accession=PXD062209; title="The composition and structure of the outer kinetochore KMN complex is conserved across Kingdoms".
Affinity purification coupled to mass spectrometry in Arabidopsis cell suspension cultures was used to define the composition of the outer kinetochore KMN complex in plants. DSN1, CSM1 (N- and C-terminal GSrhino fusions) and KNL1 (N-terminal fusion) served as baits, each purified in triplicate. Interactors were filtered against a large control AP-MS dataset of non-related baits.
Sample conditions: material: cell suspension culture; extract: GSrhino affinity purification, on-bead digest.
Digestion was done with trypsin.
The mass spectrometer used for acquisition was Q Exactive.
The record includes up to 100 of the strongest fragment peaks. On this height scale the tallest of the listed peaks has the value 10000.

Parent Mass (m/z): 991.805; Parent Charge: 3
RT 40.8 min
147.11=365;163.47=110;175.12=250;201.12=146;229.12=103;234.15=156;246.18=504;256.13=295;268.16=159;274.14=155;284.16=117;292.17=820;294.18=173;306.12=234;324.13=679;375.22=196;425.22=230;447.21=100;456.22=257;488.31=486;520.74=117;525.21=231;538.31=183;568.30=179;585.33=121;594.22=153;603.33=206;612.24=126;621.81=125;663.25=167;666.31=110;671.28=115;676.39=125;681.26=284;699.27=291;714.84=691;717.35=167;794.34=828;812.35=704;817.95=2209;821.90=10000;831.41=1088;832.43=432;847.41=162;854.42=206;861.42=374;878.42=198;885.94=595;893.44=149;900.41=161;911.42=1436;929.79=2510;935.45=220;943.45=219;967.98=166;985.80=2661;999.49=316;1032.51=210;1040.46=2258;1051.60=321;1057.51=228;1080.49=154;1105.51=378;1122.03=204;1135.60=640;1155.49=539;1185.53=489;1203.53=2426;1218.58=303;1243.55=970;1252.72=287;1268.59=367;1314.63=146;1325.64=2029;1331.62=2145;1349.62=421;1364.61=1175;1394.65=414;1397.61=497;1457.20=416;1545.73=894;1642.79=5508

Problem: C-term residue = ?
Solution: The residue is lysine (K).

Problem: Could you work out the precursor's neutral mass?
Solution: The expression (m/z − 1.00728) × 3 evaluates to 2972.393 Da.

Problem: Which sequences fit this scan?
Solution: ADHGGSSSIVEYKPPVMLEDEEDLEVK (confident)

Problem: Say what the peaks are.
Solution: 147.11 is y1, 246.18 is y2, 375.22 is y3, 488.31 is y4, 603.33 is y5, 861.42 is y7, 1218.58 is y10, 1349.62 is y11, 1545.73 is y13, 1642.79 is y14, 821.90 is y14++, 885.94 is y15++, 1325.64 is y24++, 929.79 is y25+++, 324.13 is b3, 525.21 is b6, 612.24 is b7, 699.27 is b8, 812.35 is b9, 911.42 is b10, 456.22 is b10++, 1040.46 is b11, 520.74 is b11++, 1203.53 is b12, 1331.62 is b13, 666.31 is b13++, 714.84 is b14++, 878.42 is b17++, 999.49 is b19++, 1243.55 is b23++, 1364.61 is b25++, 306.12 is b3-H2O, 594.22 is b7-H2O, 681.26 is b8-H2O, 794.34 is b9-H2O, 447.21 is b10-H2O++, 985.80 is p-H2O+++, 201.12 is internal-SI, 229.12 is internal-VE, 292.17 is internal-YK, 294.18 is internal-PPV, 425.22 is internal-PPVM, 538.31 is internal-PPVML